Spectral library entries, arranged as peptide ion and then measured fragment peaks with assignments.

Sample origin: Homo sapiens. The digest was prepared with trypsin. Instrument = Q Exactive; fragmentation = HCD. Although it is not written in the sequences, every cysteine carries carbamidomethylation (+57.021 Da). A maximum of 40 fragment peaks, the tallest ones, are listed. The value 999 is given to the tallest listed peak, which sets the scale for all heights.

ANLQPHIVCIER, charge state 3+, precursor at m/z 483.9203
110.071, 727 "imm. H"; 120.080, 527; 129.102, 999; 130.086, 137; 136.075, 188
141.066, 206; 147.112, 187; 155.117, 135; 158.092, 133 "a2"; 166.061, 124
169.060, 185 "b2-NH3"; 175.118, 415 "y1"; 183.113, 175; 183.148, 589; 186.087, 380 "b2"
200.138, 136; 204.134, 118; 211.143, 195; 223.155, 139; 233.164, 186
235.118, 322; 240.134, 202; 251.150, 113; 254.149, 194; 269.160, 118
299.171, 157 "b3"; 345.223, 181; 350.142, 111; 463.748, 200 "y7++"; 479.279, 196
492.291, 165; 512.272, 617 "y8++"; 567.792, 201 "y9-NH3++"; 577.274, 112 "y4"; 620.308, 605
632.843, 260 "y10++"; 676.341, 288 "y5"; 709.322, 310; 789.427, 294 "y6"; 1023.539, 189 "y8"
Conf.: very likely, 90%

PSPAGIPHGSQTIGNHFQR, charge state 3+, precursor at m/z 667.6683
110.071, 562 "imm. H"; 120.080, 522 "imm. F"; 141.102, 214 "internal PA-CO"; 157.096, 640 "a2"; 166.060, 155
167.079, 83 "b2-H2O"; 169.096, 262 "internal PA"; 175.118, 160 "y1"; 185.091, 463 "b2"; 195.088, 90 "internal HG"
207.123, 129 "internal PH-CO"; 226.118, 561 "internal PAG"; 235.118, 367 "internal PH"; 262.085, 94; 311.206, 263
313.150, 95 "internal SPAG"; 339.201, 130 "internal PAGI"; 450.245, 97 "y3"; 523.284, 93 "b6"; 587.303, 80 "y4"
606.309, 999 "y17+++"; 635.319, 116 "y18+++"; 661.669, 79 "prec-H2O+++"; 691.336, 149 "y12++"; 696.327, 142
730.861, 122 "y13-H2O++"; 731.355, 129 "y13-NH3++"; 739.863, 686 "y13++"; 758.366, 285 "y6"; 824.917, 105 "y15++"
860.436, 86 "y16++"; 861.849, 110; 871.450, 112 "y7"; 908.960, 480 "y17++"; 927.374, 72
952.474, 82 "y18++"; 972.495, 104 "y8"; 1187.583, 91 "y10"; 1244.609, 284 "y11"; 1478.719, 168 "y13"
Conf.: near certain, 99%